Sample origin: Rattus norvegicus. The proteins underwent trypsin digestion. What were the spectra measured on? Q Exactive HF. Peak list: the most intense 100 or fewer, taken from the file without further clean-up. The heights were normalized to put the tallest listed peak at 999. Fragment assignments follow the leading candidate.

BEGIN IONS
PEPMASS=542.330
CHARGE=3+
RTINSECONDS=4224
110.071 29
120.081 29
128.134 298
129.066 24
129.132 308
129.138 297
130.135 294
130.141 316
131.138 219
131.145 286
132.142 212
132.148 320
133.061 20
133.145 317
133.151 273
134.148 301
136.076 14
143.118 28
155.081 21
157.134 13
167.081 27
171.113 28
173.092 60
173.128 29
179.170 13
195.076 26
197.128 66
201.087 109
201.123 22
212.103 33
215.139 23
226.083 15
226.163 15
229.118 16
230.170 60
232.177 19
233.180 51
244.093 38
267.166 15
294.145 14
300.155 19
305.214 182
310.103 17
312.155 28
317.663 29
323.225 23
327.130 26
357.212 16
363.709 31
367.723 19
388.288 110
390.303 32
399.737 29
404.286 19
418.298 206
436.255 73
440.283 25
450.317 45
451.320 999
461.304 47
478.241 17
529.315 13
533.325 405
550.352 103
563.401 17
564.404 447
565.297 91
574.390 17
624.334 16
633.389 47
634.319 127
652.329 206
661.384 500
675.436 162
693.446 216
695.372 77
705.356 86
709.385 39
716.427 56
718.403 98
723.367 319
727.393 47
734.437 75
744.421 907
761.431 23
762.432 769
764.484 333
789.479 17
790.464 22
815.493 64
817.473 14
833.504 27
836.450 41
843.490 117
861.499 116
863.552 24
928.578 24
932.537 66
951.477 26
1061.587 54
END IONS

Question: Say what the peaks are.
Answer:
- y1, 451.320
- y1++, 226.163
- y2, 564.404
- y3, 693.446
- y4, 764.484
- y5, 863.552
- b1, 418.298
- b2, 533.325
- b3, 661.384
- b4, 762.432
- b5, 861.499
- b6, 932.537
- b7, 1061.587
- y3-H2O, 675.436
- b4-H2O, 744.421
- b5-H2O, 843.490
- a1, 390.303
- a3, 633.389
- a4, 734.437
- a5, 833.504
- VA-CO internal, 143.118
- VA internal, 171.113
- AE-CO internal, 173.092
- TV-CO internal, 173.128
- AE internal, 201.087
- TV internal, 201.123
- DQ internal, 244.093
- VAE internal, 300.155
- tag ion, 305.214
- tag reporter, 128.134
- tag reporter, 129.132
- tag reporter, 129.138
- tag reporter, 130.135
- tag reporter, 130.141
- tag reporter, 131.138
- tag reporter, 131.145
- tag reporter, 132.142
- tag reporter, 132.148
- tag reporter, 133.145
- tag reporter, 133.151
- tag reporter, 134.148

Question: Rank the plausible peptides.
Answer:
1. (tmtpro)-LDQTVAELK(tmtpro): 99%